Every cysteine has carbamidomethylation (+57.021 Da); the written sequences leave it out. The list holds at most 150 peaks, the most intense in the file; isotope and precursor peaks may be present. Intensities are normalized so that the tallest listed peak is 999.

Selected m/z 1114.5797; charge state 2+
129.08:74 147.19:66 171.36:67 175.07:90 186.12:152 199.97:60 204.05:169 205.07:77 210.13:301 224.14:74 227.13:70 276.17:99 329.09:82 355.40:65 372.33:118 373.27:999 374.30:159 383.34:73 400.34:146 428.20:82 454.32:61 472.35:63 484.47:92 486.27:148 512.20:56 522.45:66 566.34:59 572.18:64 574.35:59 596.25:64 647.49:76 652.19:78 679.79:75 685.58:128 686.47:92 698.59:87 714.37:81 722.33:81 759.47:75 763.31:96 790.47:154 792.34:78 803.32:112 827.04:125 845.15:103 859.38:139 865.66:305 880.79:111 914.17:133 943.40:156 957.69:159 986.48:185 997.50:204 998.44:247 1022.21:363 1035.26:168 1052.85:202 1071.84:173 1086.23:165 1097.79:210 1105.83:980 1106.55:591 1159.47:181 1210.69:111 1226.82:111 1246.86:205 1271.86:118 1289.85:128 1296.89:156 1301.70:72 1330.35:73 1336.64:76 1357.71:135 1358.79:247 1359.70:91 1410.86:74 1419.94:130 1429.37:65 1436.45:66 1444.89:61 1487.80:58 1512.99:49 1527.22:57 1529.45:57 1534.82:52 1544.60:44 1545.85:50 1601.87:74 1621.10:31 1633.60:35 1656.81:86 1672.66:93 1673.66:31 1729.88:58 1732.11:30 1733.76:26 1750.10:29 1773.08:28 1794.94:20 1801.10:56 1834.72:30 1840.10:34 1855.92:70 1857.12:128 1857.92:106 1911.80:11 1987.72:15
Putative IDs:
1. VSAGLAENQSLSEAWAKIPEK (99%)
Elemental formula: C98H158N26O33; Monoisotopic mass: 2227.1485 Da; Precursor mass error: -1.6 ppm; Backbone bonds with an ion: 12 of 20
Peak identities:
y1	147.19
y2	276.17
y3	373.27
y4	486.27
y6	685.58
y9	1071.84
y11	1271.86
y12	1358.79
y15	1729.88
y15(2+)	865.66
y16	1801.10
y18(2+)	986.48
b5	428.20
b14	1357.71
b18	1855.92
y1-18	129.08
a5	400.34
a8	714.37
y17(2+) or b10	957.69
precursor-18(2+)	1105.83
precursor-17(2+)	1106.55
y3+i	374.30
y12+i	1359.70

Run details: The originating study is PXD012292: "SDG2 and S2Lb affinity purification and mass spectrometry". Sample from Arabidopsis thaliana. Affinity purification-mass spectrometry was used to identify proteins interacting with the Arabidopsis histone H3K4 methyltransferase SDG2 and the COMPASS-like subunit S2Lb. Immunoprecipitates from myc-SDG2 and S2Lb-GFP expressing seedlings were compared with wild-type seedling controls across biological replicates. Protein cleavage by trypsin. The peptides were measured on Orbitrap Fusion. Fragment m/z values are accurate only to about 0.5.